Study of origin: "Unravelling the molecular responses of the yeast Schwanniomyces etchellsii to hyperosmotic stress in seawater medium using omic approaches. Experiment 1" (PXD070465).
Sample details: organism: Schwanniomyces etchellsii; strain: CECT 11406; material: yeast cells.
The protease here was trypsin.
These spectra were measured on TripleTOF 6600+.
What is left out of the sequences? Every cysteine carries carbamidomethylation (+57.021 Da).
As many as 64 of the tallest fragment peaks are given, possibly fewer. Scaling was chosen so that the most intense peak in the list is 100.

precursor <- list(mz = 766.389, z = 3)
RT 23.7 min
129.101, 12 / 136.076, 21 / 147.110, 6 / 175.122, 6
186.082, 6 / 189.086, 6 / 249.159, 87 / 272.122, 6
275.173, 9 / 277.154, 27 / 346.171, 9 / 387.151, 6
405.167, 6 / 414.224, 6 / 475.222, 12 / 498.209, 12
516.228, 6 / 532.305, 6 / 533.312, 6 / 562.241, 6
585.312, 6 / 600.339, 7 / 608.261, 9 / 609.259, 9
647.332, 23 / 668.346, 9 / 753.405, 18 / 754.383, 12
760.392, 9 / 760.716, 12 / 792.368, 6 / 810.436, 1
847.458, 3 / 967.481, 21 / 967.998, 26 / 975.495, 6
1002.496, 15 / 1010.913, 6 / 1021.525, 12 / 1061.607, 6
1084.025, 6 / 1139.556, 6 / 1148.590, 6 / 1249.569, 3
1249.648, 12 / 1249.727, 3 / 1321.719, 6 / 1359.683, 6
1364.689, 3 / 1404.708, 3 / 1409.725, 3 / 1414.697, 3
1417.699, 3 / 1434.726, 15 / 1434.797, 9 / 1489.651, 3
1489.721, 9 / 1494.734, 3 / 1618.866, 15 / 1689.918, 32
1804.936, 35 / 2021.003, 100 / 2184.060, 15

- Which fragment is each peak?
    147.110 y1 +K
  275.173 y2 +Q
  532.305 y4 +KE
  647.332 y5 +D
  847.458 y7 +SI
  1249.648 y11
  1434.726 y13 +NA
  753.405 y14^2+ +A
  1618.866 y15 +L
  1689.918 y16 +A
  1804.936 y17 +D
  967.481 y18^2+ +E
  2021.003 y19 +S
  2184.060 y20 +Y
  277.154 b2 +LY
  608.261 b5 +SED
  792.368 b7 +AL
  129.101 y1-H2O
  1417.699 y13-NH3
  1002.496 y19-NH3^2+
  1084.025 y20-NH3^2+
  346.171 b3-H2O
  475.222 b4-H2O
  249.159 a2
  760.392 prec-H2O^3+
  760.716 prec-NH3^3+
  189.086 int. TS
  136.076 imm(Y)

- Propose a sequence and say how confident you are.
  1. LYSEDALANATSTLSIDKEQK | secure

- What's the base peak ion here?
  m/z 2021.003 represents y19, namely the last 19 residues (SEDALANATSTLSIDKEQK), charge 1+.